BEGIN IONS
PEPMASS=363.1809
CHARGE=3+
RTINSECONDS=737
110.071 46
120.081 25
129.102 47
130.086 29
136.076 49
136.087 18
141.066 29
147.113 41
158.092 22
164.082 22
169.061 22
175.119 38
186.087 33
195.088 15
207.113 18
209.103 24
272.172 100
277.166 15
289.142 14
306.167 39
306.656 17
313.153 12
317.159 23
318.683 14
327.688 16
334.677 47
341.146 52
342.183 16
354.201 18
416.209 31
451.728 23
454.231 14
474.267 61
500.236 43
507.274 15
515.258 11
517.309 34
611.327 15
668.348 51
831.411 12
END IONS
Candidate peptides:
1. ANAYGHGIER, probability 99%
Mods: none
Theoretical neutral mass: 1086.5207 Da
Mass error: +0.2 ppm
Precursor neutral mass: 1086.521 Da
Residues the ladder does not order: A1-N2, G7-E9
Marked peaks: 175.119 y1, 474.267 y4, 611.327 y5, 306.167 y5(2+), 668.348 y6, 334.677 y6(2+), 831.411 y7, 416.209 y7(2+), 451.728 y8(2+), 186.087 b2, 500.236 y9-NH3(2+), 169.061 b2-NH3, 158.092 a2, 195.088 int. GH, 110.071 imm H, 136.076 imm Y

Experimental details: Digest: trypsin. Mass spectrometer Orbitrap Exploris 480, fragmentation HCD.